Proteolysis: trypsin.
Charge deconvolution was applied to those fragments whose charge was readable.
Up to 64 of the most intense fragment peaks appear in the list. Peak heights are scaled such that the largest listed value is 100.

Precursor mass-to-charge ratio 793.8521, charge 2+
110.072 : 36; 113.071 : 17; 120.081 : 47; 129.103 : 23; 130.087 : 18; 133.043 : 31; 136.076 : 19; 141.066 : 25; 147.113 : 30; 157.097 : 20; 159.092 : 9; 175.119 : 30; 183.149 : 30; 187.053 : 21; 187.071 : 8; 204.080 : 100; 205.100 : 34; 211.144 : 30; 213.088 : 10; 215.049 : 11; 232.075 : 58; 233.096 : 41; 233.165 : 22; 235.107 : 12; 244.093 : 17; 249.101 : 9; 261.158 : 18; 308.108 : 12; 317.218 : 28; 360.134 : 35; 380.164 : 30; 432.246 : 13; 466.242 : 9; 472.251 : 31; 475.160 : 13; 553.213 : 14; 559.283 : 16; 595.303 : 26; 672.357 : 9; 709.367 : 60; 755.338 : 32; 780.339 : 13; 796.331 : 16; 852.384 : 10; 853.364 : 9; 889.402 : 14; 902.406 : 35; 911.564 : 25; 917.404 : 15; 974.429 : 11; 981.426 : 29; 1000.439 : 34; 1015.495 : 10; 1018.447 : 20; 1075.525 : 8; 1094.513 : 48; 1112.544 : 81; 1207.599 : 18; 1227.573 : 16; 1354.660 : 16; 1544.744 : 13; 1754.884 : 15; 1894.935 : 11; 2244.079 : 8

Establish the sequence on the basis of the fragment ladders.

Since the precursor at m/z 793.8521 has charge 2+, its neutral mass is 1585.690 Da.

y series, reading in from the C-terminus, initial value water plus a proton (19.018):
y1 147.113: +128.095 = K
y3 317.218: +170.105 = a gap that may be A + V, or G + L/I (this step gives no order)
y4 432.246: +115.028 = D
y5 595.303: +163.057 = Y
y6 755.338: +160.035 = C(+57.02)
y7 902.406: +147.068 = F
y8 1015.495: +113.089 = L/I
y9 1112.544: +97.049 = P
y10 1227.573: +115.029 = D
Whole peptide (MH+) minus the last y ion: 359.12 = unidentified residues

From the N-terminus, the b series, with one proton (1.007) as its origin:
b2 232.075: +231.068 = a gap that may be A + C(+57.02) (this step gives no order)
b3 360.134: +128.059 = Q
b4 475.160: +115.026 = D

That gives [gap 231.068]QDPLFC(cam)YD[gap 170.105]K; these steps do not settle the rest. I and L are not distinguished.

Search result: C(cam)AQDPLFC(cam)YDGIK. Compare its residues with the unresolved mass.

C(cam)A accounts for the 231.068 gap (calc. 231.068).
GI accounts for the 170.105 gap (calc. 170.106).
Whole peptide: calculated 1585.691 Da, measured 1585.690.

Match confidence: almost certain
Fragment annotation: 120.081 -> Imm-F, 129.103 -> y1-H2O, 130.087 -> y1-NH3, 133.043 -> a1, 136.076 -> Imm-Y, 147.113 -> y1, 183.149 -> internal PL-CO, 204.080 -> a2, 211.144 -> internal PL, 213.088 -> internal DP, 232.075 -> b2, 233.165 -> internal LF-CO, 244.093 -> internal QD, 261.158 -> internal LF, 308.108 -> internal FC(cam), 317.218 -> y3, 360.134 -> b3, 432.246 -> y4, 475.160 -> b4, 595.303 -> y5, 755.338 -> y6, 796.331 -> internal PLFC(cam)YD, 902.406 -> y7, 1015.495 -> y8, 1112.544 -> y9, 1227.573 -> y10